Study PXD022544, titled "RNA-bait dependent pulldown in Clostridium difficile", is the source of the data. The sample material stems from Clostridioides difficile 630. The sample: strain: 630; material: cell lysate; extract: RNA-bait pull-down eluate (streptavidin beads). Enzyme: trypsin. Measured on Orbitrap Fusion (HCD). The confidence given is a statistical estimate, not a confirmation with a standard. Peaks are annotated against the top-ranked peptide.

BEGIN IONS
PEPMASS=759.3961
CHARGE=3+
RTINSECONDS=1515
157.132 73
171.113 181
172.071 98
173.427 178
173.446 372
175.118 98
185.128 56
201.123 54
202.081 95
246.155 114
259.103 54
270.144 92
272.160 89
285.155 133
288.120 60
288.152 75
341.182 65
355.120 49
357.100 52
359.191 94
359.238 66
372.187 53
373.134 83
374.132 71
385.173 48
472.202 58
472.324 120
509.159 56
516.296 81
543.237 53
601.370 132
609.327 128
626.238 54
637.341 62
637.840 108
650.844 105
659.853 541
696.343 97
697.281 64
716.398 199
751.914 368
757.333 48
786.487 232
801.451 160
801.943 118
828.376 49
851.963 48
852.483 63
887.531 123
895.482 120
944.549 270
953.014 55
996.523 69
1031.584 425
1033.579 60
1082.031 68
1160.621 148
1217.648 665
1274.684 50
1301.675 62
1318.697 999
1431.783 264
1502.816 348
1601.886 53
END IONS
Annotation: 157.132 int(AI-CO) | 171.113 b2 | 172.071 int(GN) | 175.118 y1 | 185.128 int(AI) | 201.123 int(TV) | 202.081 int(NS) | 246.155 y2 | 259.103 int(GNS) | 272.160 int(TVA) | 285.155 b3 | 288.120 int(TGE) | 359.191 int(STVA) | 359.238 y3 | 372.187 b4 | 374.132 int(GNSD) | 472.324 y4 | 516.296 y10++ | 601.370 y5 | 609.327 y12++ | 650.844 y13-H2O++ | 659.853 y13++ | 716.398 y14++ | 751.914 y15++ | 757.333 b8-NH3 | 786.487 y7 | 801.451 y16++ | 828.376 b9-NH3 | 851.963 y17++ | 887.531 y8 | 895.482 y18++ | 944.549 y9 | 953.014 y19++ | 996.523 y20++ | 1031.584 y10 | 1082.031 y22++ | 1160.621 y11 | 1217.648 y12 | 1301.675 y13-NH3 | 1318.697 y13 | 1431.783 y14 | 1502.816 y15 | 1601.886 y16
Candidate sequences:
1) IGNSDSTVAITGESGTGKELIAR 99%
Modified residues: none
Monoisotopic mass: 2275.1656 Da
Bonds covered: 21 of 22
Taxon: Clostridioides difficile
Measured neutral mass: 2275.166 Da
Order not fixed by the main ion series: G17-K18